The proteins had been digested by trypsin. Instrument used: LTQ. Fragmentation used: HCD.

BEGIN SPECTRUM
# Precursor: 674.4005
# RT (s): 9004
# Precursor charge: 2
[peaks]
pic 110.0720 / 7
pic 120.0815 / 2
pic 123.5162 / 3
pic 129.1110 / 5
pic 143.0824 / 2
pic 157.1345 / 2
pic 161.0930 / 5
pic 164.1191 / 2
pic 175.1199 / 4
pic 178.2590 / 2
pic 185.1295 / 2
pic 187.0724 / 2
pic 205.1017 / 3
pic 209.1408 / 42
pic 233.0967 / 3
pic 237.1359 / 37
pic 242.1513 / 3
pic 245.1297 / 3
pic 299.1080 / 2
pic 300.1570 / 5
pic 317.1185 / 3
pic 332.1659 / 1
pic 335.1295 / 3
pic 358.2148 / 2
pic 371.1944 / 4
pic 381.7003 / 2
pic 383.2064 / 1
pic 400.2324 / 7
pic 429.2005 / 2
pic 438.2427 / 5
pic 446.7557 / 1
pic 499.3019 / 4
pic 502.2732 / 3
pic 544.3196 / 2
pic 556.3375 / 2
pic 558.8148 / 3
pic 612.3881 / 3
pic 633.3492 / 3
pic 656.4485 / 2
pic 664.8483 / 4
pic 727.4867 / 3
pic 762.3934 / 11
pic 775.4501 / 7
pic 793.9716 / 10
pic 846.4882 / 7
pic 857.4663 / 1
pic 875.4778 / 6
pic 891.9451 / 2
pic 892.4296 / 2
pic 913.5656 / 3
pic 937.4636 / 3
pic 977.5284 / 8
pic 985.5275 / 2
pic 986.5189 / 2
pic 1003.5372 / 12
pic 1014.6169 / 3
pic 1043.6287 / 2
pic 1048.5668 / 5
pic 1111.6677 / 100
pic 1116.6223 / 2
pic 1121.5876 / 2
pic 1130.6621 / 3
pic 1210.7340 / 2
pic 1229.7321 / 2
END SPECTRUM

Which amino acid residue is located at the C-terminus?
It is arginine (R).

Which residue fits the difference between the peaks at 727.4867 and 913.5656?
Between the peaks lies a gap of 186.0789, matching tryptophan (W), for which the residue mass is 186.0793.

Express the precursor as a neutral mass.
Using (m/z − 1.00728) × 2, the mass is 1346.786 Da.

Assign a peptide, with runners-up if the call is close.
HVPTWAALLALR (99%)

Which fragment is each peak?
110.0720 = Imm-H, 143.0824 = internal AA, 157.1345 = internal AL-CO, 175.1199 = y1, 185.1295 = internal AL, 209.1408 = a2, 237.1359 = b2, 499.3019 = y9-NH3(2+), 556.3375 = y10(2+), 656.4485 = y6, 727.4867 = y7, 913.5656 = y8, 1014.6169 = y9, 1111.6677 = y10, 1210.7340 = y11
Likely interfering peptide: DALAMAYLVPQR, charge 2, m/z 674.36; its peaks: 187.0724 = b2, 300.1570 = b3, 371.1944 = b4, 400.2324 = y3, 612.3881 = y5, 775.4501 = y6, 846.4882 = y7, 977.5284 = y8, 1048.5668 = y9